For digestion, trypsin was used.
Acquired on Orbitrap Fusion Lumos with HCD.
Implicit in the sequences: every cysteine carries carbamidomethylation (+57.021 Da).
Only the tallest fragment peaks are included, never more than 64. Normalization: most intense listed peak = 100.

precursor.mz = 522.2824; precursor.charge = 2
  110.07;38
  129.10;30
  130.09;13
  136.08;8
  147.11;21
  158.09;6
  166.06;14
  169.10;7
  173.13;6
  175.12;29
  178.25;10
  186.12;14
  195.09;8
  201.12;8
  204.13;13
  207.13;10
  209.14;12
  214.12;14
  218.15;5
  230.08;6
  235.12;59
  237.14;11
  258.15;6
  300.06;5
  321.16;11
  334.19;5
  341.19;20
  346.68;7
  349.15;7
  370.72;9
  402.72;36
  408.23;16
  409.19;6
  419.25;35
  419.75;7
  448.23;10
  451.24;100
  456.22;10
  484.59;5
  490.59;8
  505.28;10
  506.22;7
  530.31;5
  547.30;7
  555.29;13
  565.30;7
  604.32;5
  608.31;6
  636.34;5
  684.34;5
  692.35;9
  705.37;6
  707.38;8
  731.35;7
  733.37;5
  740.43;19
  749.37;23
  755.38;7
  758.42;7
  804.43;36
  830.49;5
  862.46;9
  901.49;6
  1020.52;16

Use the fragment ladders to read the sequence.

The precursor is at m/z 522.2824, its charge is 2+, and its neutral mass is 1042.550 Da.

For the y series, read from the C-terminus and start from water plus a proton (19.018):
y1 147.11: +128.09 = K
y2 218.15: +71.04 = A
y(n) 636.34: +418.19 = residues not identified by this step
y(n) 707.38: +71.04 = A
y(n) 804.43: +97.05 = P
y(n) 901.49: +97.06 = P
Step from the last y ion to MH+: 142.07 = tentatively A + A

Start at 1.007 (a proton) and follow the b series from the N-terminus:
b(n) 408.23: +407.22 = residues not identified by this step
b(n) 755.38: +347.15 = residues not identified by this step
MH+ less water exceeds the last b ion by 270.17, corresponding to residues not identified by this step

Across the two ladders, b 755.38 to the complement of y 218.15: 71.03 = A

That gives [gap 142.07]PPA[gap 347.15]AAK; these steps do not settle the rest.

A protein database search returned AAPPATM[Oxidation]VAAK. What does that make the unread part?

Gap 142.07 -> AA (142.074)
Gap 347.15 -> TM[Oxidation]V (347.151)
Whole peptide: calculated 1042.548 Da, measured 1042.550.

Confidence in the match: 99%
Ion assignments: {"y1-H2O": 129.10, "y1-NH3": 130.09, "y1": 147.11, "y2-NH3": 201.12, "y2": 218.15, "y8-CH4SO 2+": 370.72, "y8 2+": 402.72, "b5": 408.23, "y9-CH4SO 2+": 419.25, "y9 2+": 451.24, "y6": 636.34, "y7": 707.38, "y8-CH4SO": 740.43, "b8": 755.38, "y8": 804.43, "y9": 901.49}